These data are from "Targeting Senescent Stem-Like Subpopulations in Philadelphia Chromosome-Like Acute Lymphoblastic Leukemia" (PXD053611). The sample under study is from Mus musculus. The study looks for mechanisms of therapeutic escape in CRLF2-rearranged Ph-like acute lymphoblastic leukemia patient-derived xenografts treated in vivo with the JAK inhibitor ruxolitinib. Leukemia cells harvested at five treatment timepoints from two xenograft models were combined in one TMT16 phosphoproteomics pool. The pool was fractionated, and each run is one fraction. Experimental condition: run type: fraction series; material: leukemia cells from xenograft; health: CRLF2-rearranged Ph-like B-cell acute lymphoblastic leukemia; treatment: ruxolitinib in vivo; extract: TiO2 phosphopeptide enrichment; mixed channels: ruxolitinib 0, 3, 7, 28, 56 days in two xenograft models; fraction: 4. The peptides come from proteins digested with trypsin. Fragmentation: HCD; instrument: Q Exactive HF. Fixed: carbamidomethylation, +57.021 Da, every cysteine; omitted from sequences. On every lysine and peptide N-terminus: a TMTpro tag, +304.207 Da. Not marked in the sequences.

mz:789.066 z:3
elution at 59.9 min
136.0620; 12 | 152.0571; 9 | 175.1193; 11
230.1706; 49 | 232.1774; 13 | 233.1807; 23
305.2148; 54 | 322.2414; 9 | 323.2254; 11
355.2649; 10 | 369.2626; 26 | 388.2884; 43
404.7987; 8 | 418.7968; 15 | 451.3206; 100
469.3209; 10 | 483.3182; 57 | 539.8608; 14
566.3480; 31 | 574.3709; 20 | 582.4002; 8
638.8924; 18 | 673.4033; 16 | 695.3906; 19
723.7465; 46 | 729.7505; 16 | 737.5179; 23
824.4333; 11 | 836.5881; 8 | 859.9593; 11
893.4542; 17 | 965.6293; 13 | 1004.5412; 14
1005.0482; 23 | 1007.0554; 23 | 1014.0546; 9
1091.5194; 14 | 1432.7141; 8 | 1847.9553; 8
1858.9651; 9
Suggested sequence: KVELS(+79.97)ES(+79.97)EEDK
Match confidence: very strong
Modified residues: phosphorylation on S5 and phosphorylation on S7 | Intensity explained: 51% | Protein's organism: Mus musculus | Order not shown by the fragments: S5-S7
Ions assigned:
whole tag: 305.21
b(1)^2+: 369.26
b(2)^2+: 418.80
y(1): 451.32
b(3)^2+: 483.32
b(4)^2+: 539.86
y(2): 566.35
b(5)-H3PO4^2+: 574.37
b(6)-H3PO4^2+: 638.89
y(3): 695.39
b(1): 737.52
y(4): 824.43
b(2): 836.59
y(5)-H3PO4: 893.45
b(3): 965.63